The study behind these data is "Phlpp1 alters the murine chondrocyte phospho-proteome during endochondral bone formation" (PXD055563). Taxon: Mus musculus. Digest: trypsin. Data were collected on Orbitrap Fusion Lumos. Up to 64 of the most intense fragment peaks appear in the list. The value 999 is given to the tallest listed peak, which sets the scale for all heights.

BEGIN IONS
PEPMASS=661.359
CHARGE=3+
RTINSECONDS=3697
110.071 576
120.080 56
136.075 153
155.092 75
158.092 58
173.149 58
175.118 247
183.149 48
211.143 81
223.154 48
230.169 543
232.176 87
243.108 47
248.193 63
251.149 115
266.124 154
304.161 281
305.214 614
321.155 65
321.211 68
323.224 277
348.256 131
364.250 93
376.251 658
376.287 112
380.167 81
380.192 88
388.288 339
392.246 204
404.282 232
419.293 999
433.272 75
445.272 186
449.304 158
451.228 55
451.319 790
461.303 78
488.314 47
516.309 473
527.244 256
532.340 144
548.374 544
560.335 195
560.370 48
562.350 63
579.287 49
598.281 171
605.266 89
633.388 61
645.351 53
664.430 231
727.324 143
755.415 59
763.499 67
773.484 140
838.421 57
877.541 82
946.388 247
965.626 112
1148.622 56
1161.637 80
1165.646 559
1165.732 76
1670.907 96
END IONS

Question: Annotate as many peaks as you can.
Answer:
* 110.07 = H immonium
* 305.21 = tag ion
* 348.26 = a1
* 376.25 = b1
* 380.17 = HQN internal
* 380.19 = ELH internal
* 451.23 = AELH internal
* 451.32 = y1
* 527.24 = b2
* 598.28 = b3
* 664.43 = y3
* 727.32 = b4
* 763.50 = y4
* 877.54 = y5

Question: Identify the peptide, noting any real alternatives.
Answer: (+304.21)-AC(+47.98)AELHQNVNVK(+304.21)
Conf.: highly likely, 90%
Not ruled out: none close